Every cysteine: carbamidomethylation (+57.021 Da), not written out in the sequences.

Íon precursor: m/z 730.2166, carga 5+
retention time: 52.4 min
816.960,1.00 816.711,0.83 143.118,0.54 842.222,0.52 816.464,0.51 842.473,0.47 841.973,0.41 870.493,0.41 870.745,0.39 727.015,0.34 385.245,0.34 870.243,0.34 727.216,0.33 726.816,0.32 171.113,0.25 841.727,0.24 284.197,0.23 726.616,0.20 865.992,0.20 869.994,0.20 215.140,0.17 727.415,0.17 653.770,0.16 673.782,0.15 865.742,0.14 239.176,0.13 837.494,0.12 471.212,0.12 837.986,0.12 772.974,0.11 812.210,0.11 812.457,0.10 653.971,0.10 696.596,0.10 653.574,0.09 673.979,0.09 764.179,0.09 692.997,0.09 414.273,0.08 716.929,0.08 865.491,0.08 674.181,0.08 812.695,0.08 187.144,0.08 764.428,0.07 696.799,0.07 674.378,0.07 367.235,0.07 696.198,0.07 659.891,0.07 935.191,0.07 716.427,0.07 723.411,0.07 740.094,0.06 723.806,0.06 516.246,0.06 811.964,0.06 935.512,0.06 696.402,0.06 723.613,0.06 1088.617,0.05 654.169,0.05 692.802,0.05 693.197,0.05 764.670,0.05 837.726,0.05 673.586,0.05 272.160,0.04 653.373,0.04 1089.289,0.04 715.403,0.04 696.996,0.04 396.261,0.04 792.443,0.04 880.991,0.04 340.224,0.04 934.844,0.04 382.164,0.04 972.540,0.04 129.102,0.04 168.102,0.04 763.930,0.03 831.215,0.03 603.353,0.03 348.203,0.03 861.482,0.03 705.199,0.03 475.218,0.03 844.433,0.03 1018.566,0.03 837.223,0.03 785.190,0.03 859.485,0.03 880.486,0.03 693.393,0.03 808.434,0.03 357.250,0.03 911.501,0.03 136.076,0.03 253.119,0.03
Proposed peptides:
#1 GLLTPLHLAAGNRDSKDTLELLLMNRYVKPGLK (0.90)
Molecular formula: C163H276N46O46S | Calculated mass: 3646.0393 Da | Precursor mass error: +2.0 ppm | Species: Homo sapiens | Observed mass: 3646.047 Da
Marked peaks: y1-18 (129.10), immonium Y (136.08), a2 (143.12), b2 (171.11), b3 (284.20), internal PLH (348.20), a4 (357.25), b4-18 (367.24), b4 (385.25), y4-18 (396.26), y4 (414.27), y10^2 (603.35), y11^2 (659.89), y31^5 (696.20), y31^5 13C (696.40), b14^2 (715.40), y12^2 (716.43), y12^2 13C (716.93), precursor-18^5 (726.62), precursor-17^5 (726.82), precursor-17^5 13C (727.02), precursor-17^5 13C2 (727.22), precursor-17^5 13C3 (727.42), y19^3 (740.09), y13^2 (772.97), y14^2 (837.49), b17^2 (880.49), b17^2 13C (880.99), y25^3 (934.84), y26^3 (972.54)

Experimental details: Sampled organism(s): Homo sapiens. Enzyme: trypsin. The method of fragmentation was HCD.